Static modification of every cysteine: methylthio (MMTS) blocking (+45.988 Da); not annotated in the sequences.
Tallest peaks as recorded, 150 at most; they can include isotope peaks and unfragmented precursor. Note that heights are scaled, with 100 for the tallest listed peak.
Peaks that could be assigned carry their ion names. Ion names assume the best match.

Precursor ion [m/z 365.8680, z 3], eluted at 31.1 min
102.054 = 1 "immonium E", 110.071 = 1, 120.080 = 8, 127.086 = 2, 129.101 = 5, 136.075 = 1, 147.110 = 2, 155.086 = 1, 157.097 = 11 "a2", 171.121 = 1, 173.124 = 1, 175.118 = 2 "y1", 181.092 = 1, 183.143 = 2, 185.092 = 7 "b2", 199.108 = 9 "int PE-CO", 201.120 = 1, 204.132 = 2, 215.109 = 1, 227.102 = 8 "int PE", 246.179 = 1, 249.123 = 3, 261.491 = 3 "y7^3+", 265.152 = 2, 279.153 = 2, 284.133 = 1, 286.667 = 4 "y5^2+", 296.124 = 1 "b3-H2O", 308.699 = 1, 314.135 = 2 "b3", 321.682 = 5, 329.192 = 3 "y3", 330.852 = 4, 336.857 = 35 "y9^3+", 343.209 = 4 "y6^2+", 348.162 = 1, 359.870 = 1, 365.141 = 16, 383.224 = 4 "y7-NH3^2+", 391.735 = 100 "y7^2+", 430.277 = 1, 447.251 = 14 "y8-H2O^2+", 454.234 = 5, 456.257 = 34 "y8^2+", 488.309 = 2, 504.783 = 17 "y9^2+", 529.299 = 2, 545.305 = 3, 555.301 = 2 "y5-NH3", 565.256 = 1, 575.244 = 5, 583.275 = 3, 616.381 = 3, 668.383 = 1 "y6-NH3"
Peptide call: SPEPISRPGR
Chance of being right: 99%
Modifications: none; Formula: C46H78N16O15; Mass error: -1.0 ppm; Intensity explained: 74%; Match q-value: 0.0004; From protein: VWFA domain-containing protein (HPBE_LOCUS5306, A0A3P8AHZ4); Protein's organism: Heligmosomoides polygyrus; Order taken from the database: S6-R7, P8-G9

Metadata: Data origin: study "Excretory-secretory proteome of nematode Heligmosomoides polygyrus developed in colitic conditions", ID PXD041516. The sample was sourced from Heligmosomoides polygyrus bakeri. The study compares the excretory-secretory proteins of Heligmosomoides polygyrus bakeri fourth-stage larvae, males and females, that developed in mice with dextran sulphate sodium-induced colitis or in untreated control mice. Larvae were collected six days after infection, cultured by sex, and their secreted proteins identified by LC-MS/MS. Proteins were subjected to digestion with trypsin. Instrument used: LTQ Orbitrap Elite.